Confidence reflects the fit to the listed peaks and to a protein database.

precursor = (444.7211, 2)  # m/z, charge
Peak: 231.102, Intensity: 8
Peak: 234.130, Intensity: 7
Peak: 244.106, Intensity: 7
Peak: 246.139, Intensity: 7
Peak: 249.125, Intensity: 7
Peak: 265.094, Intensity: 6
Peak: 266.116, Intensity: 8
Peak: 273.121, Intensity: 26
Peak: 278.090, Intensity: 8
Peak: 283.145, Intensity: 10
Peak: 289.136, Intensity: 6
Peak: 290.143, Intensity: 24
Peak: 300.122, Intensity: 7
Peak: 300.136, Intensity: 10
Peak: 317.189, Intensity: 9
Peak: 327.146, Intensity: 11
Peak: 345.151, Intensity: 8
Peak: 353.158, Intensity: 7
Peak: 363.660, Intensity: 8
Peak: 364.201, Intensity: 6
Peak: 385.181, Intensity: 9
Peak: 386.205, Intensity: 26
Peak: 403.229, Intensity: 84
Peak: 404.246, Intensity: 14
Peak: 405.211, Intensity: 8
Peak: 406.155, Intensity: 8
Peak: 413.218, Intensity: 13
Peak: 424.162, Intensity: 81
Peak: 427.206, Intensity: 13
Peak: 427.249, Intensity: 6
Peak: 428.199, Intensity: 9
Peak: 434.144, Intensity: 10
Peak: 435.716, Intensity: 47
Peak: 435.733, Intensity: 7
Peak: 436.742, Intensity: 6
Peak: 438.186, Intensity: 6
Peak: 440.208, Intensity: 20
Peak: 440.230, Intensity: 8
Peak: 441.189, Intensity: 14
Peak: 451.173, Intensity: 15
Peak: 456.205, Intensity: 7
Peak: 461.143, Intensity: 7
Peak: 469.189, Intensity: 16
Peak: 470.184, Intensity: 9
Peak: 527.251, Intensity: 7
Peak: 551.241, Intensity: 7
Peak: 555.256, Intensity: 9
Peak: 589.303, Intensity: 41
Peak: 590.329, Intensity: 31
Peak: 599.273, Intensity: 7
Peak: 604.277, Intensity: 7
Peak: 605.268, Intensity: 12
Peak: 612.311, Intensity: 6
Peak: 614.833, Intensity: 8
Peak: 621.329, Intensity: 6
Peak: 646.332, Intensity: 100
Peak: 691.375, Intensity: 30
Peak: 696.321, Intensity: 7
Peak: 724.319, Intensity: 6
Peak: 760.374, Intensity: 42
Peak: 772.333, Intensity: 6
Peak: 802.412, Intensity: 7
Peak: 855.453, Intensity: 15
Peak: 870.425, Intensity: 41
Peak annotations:
mz,ion
244.106,internal-GW
273.121,y2-17
290.143,y2
300.136,b3
386.205,y3-17
403.229,y3
435.716,prec-18^2+
469.189,b4-17
589.303,y4
646.332,y5
696.321,b6-18
760.374,y6
Proposed peptide: QNGWLDR
Conf.: 99%
Modified residues: none
Elemental formula: C38H57N13O12
Calculated mass: 887.4250 Da
Error: +3.0 ppm
Backbone bonds with an ion: 5 of 6
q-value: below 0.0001
Source protein: Cyclic di-GMP effector protein PopA (popA, A0A0H3C8I4)
Protein positions: 337-343

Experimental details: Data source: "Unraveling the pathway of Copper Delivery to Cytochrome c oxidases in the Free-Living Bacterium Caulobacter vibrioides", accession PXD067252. The sample is from Caulobacter vibrioides NA1000. Sample details: strain: NA1000; material: whole cells. The sample was digested using trypsin. Tandem mass spectra were obtained on timsTOF Pro.